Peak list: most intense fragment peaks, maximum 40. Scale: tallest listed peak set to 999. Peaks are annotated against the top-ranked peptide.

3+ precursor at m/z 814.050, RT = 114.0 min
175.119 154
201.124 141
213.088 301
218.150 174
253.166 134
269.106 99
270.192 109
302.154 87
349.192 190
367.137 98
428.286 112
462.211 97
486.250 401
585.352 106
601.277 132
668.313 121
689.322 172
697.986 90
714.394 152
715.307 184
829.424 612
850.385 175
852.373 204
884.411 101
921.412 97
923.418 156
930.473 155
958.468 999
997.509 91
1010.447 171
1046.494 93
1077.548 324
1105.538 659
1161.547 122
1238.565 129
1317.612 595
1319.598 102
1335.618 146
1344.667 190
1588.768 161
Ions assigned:
mz,ion
218.150,y2
349.192,y3
486.250,y4
601.277,y5
852.373,y7
923.418,y8
462.211,y8^2
1010.447,y9
1238.565,y11
1335.618,y12
668.313,y12^2
270.192,b2
585.352,b5
714.394,b6
829.424,b7
958.468,b8
1105.538,b9
1317.612,b11
1588.768,b14
1046.494,b18^2
201.124,y2-NH3
253.166,b2-NH3
930.473,a8
213.088,int. PD
269.106,int. HM
367.137,int. HNN[Deamidated]
Shortlist:
1. LRFPAEDEFPDLSAHNN[Deamidated]HMAK 95%
Modified residues: deamidation on N17 | Backbone bonds with an ion: 15 of 20 | Organism: Homo sapiens

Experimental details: The sample analysed here came from Homo sapiens. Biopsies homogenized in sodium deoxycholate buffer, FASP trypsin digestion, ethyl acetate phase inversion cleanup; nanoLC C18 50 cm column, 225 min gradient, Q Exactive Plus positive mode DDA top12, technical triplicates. Experimental condition: material: colon mucosa biopsy (sigmoid); clinical group: healthy control; method: nanoLC C18, Q Exactive Plus, positive DDA, label-free. Digestion: trypsin. The spectra were recorded with HCD fragmentation.